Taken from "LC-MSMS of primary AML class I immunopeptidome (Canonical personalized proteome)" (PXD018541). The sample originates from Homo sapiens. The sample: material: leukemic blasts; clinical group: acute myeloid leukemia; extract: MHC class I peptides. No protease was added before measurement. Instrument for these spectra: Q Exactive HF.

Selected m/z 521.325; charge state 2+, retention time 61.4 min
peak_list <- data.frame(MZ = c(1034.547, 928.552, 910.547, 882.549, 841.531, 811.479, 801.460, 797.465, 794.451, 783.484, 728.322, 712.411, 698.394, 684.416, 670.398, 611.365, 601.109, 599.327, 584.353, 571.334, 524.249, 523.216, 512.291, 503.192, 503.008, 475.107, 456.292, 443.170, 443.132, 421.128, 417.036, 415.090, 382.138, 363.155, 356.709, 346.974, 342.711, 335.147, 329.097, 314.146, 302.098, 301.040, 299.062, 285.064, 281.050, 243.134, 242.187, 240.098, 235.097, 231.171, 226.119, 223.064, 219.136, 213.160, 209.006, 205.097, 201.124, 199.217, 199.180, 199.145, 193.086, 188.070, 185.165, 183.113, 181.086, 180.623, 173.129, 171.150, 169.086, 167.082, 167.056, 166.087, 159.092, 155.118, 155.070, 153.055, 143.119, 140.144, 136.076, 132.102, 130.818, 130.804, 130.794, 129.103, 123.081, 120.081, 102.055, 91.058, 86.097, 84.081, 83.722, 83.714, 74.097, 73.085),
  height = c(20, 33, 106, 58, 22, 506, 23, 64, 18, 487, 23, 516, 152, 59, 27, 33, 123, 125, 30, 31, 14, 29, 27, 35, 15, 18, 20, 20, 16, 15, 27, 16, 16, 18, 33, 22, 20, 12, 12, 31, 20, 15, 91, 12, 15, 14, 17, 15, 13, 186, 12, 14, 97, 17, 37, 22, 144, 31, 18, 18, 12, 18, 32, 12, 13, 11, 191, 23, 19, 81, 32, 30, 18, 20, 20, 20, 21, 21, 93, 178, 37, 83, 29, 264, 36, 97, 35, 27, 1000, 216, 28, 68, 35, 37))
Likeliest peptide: ISVRQQVVL
Confidence: 99%
Other candidates: none
Matched intensity: 56%; Cleavages seen: 7 of 8; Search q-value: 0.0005; Source protein: Exosome complex component 10 (EXOSC10, Q01780); Residues: 765-773; Protein's organism: Homo sapiens; Precursor neutral mass: 1040.635 Da; Residues whose order the peaks leave open: V3-R4
Fragment assignments:
m/z 132.102: y1 +L
m/z 231.171: y2 +V
m/z 841.531: y7
m/z 928.552: y8 +S
m/z 201.124: b2 +IS
m/z 456.292: b4 +VR
m/z 584.353: b5 +Q
m/z 712.411: b6 +Q
m/z 356.709: b6^2+
m/z 811.479: b7 +V
m/z 910.547: b8 +V
m/z 213.160: y2-H2O
m/z 183.113: b2-H2O
m/z 794.451: b7-NH3
m/z 173.129: a2
m/z 684.416: a6
m/z 783.484: a7
m/z 882.549: a8
m/z 171.150: VV-CO internal
m/z 199.145: VV internal
m/z 512.291: VRQQ internal
m/z 86.097: imm L/I